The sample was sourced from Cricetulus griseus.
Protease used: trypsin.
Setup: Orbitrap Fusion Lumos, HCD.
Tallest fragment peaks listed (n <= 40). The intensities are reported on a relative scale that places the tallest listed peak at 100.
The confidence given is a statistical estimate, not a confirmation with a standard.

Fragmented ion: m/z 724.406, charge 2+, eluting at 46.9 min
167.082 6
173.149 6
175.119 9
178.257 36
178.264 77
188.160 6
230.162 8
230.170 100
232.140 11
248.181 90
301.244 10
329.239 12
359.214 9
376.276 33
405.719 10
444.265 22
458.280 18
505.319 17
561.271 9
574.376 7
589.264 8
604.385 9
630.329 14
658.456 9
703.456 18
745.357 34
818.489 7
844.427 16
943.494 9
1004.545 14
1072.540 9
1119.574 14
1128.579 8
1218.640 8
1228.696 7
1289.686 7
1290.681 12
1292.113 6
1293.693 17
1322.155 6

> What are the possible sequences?
[TMT6plex]-VDADDVVEK[TMT6plex]
Match confidence: 99%

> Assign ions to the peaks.
cleaved tag	230.170
a1	301.244
b1	329.239
y1	376.276
b2	444.265
y2	505.319
y3	604.385
b4	630.329
y4	703.456
b5	745.357
y5	818.489
b6	844.427
b7	943.494
y7	1004.545
b8	1072.540
y8	1119.574

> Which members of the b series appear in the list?
b1, b2, b4, b5, b6, b7 and b8.

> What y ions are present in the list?
y1, y2, y3, y4, y5, y7 and y8.